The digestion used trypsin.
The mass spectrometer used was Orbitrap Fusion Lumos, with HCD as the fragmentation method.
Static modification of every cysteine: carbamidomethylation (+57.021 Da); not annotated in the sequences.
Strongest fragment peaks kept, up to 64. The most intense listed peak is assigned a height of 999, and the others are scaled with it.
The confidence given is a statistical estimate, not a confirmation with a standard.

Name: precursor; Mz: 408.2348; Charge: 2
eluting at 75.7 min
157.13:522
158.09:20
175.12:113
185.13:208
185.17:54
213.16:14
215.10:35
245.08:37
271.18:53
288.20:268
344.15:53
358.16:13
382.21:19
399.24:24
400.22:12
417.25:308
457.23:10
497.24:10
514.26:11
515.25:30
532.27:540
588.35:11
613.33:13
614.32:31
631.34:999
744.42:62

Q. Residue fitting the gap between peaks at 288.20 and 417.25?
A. Gap 129.05: glutamate (E), residue mass 129.04.

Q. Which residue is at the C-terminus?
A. Arginine, i.e. R.

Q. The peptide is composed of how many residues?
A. A total of 7 residues.

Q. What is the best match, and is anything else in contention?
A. ALVDELR - 0.99

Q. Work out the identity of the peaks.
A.
157.13 a2
158.09 y1-NH3
175.12 y1
185.13 b2
185.17 int LV-CO
213.16 int LV
215.10 int VD
245.08 int DE
271.18 y2-NH3
288.20 y2
344.15 int VDE
358.16 int DEL
399.24 y3-H2O
400.22 y3-NH3
417.25 y3
457.23 int LVDE
514.26 y4-H2O
515.25 y4-NH3
532.27 y4
613.33 y5-H2O
614.32 y5-NH3
631.34 y5
744.42 y6

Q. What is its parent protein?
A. DUF148 domain-containing protein (CELE_Y47G6A.15, Q65XX4), residues 170 to 176.

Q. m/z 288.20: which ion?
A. m/z: 288.20 | Ion: y2 | Description: the last 2 residues (LR), charge 1+